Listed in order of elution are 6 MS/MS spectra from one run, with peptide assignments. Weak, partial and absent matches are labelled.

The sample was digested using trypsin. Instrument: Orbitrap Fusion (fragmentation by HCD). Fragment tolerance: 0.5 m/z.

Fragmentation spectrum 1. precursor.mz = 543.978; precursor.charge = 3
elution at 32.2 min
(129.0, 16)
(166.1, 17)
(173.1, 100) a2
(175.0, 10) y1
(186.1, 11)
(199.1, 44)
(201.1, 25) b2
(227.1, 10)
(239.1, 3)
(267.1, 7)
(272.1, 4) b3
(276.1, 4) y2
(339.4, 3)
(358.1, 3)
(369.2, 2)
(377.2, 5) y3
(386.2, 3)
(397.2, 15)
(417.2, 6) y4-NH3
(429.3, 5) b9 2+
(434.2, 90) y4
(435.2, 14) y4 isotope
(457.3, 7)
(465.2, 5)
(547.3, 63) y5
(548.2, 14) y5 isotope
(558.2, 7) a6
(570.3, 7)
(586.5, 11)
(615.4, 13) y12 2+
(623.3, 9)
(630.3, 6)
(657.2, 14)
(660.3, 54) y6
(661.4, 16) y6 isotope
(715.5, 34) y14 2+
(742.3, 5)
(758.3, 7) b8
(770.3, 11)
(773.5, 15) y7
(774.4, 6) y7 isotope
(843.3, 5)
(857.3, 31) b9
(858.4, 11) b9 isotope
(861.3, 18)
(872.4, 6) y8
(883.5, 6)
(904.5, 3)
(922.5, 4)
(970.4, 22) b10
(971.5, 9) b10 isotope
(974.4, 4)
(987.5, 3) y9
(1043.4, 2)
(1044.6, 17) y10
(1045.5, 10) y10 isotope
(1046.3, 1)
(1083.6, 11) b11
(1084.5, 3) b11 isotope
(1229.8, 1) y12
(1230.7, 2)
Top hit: TVAEGKGN(+0.98)VILIGTTR, very strong, 98%
Mods: deamidation on N8
Monoisotopic mass: 1628.9097 Da
Backbone bonds with an ion: 13 of 15

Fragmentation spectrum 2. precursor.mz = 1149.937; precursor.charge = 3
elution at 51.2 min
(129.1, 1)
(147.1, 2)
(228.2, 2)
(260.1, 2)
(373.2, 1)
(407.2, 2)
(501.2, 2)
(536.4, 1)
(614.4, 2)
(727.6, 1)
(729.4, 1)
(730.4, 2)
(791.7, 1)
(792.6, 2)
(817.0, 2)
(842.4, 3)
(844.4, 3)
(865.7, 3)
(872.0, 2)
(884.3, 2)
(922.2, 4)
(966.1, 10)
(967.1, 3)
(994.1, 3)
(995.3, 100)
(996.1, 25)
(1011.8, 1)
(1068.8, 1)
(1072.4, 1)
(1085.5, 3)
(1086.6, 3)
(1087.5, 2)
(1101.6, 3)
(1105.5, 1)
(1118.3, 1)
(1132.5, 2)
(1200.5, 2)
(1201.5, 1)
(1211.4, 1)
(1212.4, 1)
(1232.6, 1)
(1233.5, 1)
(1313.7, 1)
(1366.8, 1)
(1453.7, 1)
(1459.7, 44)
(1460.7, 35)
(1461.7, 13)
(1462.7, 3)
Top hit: no reliable match

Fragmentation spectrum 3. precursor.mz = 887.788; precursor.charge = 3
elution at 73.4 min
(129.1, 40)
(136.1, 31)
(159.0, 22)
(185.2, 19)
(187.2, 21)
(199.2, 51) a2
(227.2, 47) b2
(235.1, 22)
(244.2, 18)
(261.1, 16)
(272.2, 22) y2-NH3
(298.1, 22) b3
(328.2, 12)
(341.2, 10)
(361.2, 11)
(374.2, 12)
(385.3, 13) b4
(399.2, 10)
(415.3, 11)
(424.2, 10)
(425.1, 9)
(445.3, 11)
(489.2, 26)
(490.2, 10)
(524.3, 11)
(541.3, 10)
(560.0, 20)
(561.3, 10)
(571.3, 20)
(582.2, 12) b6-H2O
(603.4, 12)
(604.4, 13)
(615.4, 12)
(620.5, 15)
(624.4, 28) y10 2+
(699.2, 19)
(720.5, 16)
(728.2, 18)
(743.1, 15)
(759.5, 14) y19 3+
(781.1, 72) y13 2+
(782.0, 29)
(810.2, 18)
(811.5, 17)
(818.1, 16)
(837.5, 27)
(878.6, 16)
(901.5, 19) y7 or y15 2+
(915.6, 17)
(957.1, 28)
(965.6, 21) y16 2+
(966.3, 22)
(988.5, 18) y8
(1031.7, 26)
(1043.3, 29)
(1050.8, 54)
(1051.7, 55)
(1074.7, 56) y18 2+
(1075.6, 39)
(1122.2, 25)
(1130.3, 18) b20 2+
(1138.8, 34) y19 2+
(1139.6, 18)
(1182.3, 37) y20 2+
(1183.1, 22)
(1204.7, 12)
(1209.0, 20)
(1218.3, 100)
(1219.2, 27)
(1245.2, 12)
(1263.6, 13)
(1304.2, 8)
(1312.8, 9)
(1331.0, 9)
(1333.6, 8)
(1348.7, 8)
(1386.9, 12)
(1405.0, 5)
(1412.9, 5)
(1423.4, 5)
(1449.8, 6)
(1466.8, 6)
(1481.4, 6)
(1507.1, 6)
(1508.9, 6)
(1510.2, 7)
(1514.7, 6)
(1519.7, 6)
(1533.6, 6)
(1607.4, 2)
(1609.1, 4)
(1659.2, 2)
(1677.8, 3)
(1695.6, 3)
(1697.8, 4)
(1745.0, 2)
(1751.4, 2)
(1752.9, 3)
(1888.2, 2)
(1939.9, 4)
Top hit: ILASQSMQQLPTDMQSTLRELNR isolated at M+1, moderate, 70% / ILASQSMQQ(+0.98)LPTDMQSTLRELNR, very weak, 10% / ILASQSMQ(+0.98)QLPTDMQSTLRELNR, very weak, 5%

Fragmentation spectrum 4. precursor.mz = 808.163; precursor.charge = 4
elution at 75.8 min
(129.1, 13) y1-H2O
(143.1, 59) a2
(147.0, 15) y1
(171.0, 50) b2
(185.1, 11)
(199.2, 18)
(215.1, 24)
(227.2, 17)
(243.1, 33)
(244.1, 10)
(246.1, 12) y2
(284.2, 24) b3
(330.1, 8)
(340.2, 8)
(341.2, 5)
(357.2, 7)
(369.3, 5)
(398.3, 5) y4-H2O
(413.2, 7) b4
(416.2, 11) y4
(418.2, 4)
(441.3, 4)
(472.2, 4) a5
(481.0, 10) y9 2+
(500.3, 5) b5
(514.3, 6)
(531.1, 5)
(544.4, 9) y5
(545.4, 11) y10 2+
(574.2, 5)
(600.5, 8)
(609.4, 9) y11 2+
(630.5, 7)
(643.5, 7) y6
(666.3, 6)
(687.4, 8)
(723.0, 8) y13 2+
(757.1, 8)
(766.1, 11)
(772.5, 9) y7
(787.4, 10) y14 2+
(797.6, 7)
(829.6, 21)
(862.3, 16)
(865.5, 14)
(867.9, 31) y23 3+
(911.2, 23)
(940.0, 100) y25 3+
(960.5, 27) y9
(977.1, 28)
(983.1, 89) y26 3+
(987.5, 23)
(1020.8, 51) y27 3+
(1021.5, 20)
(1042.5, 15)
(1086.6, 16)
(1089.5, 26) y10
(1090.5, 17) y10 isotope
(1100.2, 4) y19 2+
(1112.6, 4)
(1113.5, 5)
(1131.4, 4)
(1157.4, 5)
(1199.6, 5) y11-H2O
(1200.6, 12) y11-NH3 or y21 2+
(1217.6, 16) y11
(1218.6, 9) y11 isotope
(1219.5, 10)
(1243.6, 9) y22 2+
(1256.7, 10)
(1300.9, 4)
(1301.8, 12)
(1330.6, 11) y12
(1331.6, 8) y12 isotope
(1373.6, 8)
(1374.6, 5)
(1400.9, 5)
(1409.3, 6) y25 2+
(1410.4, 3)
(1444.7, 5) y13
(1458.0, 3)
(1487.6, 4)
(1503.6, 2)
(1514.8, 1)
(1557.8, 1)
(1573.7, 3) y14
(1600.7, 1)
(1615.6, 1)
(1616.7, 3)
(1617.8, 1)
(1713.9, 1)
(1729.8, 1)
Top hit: AVIESEN(+0.98)SAERDQLLENLQEGMEVKGIVK, weak, 60% / AVIESENSAERDQ(+0.98)LLENLQEGMEVKGIVK, very weak, 15% / AVIESENSAERDQLLENLQEGMEVKGIVK isolated at M+1, very weak, 10% / AVIESENSAER(+0.98)DQLLENLQEGMEVKGIVK, very weak, 5%

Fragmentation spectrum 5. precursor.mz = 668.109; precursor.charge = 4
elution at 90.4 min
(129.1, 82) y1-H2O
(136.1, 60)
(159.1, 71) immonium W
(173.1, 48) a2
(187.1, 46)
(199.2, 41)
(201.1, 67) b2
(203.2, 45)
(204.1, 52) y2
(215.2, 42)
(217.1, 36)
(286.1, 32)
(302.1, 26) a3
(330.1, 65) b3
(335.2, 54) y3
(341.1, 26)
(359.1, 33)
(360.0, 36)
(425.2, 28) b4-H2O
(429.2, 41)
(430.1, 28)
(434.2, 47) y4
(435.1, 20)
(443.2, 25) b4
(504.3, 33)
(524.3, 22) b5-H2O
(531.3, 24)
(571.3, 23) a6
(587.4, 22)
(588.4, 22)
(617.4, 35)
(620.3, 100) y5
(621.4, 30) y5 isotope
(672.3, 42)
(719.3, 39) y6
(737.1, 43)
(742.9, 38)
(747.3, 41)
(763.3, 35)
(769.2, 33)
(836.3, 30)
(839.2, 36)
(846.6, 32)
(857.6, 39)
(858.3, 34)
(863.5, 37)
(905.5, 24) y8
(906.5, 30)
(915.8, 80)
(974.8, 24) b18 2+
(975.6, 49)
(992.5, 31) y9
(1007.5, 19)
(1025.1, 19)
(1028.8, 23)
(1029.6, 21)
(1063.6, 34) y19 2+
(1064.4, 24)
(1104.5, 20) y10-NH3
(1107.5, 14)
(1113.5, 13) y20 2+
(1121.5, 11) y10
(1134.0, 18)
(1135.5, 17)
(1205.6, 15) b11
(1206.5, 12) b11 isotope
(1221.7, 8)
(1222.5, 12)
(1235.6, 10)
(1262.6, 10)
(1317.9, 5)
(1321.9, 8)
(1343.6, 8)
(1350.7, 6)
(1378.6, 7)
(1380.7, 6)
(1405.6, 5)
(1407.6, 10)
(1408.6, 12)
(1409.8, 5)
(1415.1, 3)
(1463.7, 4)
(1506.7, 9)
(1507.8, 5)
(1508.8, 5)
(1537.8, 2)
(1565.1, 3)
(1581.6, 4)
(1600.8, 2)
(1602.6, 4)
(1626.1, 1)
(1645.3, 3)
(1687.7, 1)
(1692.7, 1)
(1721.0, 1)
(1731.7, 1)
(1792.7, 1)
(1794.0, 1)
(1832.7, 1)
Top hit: LSELVGLDIKHLDLESGEVWVMGK isolated at M+2, strong, 90% / LSELVGLDIKHLDLDTGEVWVMGK isolated at M+2, very weak, 10%
The evidence is split between these peptides.
Mods: none
Monoisotopic mass: 2666.3989 Da
Backbone bonds with an ion: 13 of 23

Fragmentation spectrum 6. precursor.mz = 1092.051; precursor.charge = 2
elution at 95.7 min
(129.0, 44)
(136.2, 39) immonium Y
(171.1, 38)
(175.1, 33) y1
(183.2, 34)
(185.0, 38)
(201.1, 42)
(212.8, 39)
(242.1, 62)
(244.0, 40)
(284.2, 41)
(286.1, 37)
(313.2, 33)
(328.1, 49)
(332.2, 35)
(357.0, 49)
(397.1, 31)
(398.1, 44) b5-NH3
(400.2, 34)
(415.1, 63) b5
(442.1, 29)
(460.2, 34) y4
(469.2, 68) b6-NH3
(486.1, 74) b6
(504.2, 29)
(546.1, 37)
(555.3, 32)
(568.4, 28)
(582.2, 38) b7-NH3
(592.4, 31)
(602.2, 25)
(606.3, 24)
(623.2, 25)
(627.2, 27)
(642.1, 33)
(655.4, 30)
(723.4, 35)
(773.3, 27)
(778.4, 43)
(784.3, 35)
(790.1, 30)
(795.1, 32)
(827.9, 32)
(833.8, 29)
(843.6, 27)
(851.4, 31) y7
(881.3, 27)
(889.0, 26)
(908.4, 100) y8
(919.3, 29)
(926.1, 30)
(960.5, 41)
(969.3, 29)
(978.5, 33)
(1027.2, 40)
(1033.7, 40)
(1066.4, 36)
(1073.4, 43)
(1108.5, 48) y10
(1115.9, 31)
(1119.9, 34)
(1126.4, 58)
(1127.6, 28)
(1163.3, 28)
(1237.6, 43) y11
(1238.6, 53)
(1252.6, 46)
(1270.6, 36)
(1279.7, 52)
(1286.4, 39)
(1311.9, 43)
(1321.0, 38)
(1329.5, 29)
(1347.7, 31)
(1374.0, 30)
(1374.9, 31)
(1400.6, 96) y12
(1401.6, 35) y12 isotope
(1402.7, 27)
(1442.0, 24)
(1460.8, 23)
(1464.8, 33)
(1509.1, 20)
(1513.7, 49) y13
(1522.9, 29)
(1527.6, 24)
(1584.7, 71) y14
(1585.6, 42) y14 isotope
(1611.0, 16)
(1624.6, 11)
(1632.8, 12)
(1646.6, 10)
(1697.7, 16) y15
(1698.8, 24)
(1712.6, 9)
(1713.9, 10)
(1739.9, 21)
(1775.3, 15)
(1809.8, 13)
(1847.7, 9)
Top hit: ASNAAAIALYESLGFN(+0.98)EATIR, strong, 90%
Mods: deamidation on N16
Monoisotopic mass: 2182.0906 Da
Backbone bonds with an ion: 11 of 20